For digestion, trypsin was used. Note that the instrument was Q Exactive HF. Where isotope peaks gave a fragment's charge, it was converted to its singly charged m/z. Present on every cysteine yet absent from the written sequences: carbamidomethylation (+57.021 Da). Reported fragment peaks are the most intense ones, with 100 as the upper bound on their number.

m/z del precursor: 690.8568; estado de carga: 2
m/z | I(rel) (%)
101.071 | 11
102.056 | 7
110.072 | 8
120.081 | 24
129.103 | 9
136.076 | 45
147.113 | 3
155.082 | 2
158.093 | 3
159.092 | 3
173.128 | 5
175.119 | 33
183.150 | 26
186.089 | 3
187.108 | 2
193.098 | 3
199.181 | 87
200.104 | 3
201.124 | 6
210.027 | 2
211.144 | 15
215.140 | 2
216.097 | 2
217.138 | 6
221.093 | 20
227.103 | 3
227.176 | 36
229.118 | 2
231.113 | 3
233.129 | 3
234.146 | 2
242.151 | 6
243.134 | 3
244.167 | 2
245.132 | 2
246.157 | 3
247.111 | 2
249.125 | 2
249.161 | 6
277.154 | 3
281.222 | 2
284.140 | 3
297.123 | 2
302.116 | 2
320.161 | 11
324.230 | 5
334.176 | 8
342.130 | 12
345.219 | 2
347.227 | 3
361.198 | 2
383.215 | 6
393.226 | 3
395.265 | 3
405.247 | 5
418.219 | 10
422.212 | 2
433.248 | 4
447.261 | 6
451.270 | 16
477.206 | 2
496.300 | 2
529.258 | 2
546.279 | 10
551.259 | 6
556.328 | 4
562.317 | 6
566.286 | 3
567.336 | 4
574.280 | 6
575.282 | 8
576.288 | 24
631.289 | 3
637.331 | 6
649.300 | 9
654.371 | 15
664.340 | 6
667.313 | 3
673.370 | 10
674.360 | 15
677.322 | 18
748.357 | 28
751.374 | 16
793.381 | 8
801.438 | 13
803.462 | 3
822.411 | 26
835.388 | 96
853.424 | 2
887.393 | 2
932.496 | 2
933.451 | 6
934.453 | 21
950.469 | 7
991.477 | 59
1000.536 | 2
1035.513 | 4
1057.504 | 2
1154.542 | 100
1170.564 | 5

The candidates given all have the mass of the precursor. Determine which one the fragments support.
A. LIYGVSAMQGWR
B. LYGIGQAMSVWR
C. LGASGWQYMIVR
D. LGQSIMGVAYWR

LIYGVSAMQGWR, choice A. b and y ions matched to peaks: 12 for A, 6 for B, 2 for C and 3 for D.

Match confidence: 99%
Assignments:
- immonium Q, 101.071
- immonium Y, 136.076
- y1-NH3, 158.093
- immonium W, 159.092
- y1, 175.119
- QG internal, 186.089
- VS internal, 187.108
- YG-CO internal, 193.098
- a2, 199.181
- YG internal, 221.093
- b2, 227.176
- IY-CO internal, 249.161
- IY internal, 277.154
- YGV internal, 320.161
- IYG internal, 334.176
- y2, 361.198
- y3, 418.219
- IYGV internal, 433.248
- b4, 447.261
- y4-NH3, 529.258
- y4, 546.279
- y5, 677.322
- y6, 748.357
- y7, 835.388
- y8, 934.453
- y9, 991.477
- y10, 1154.542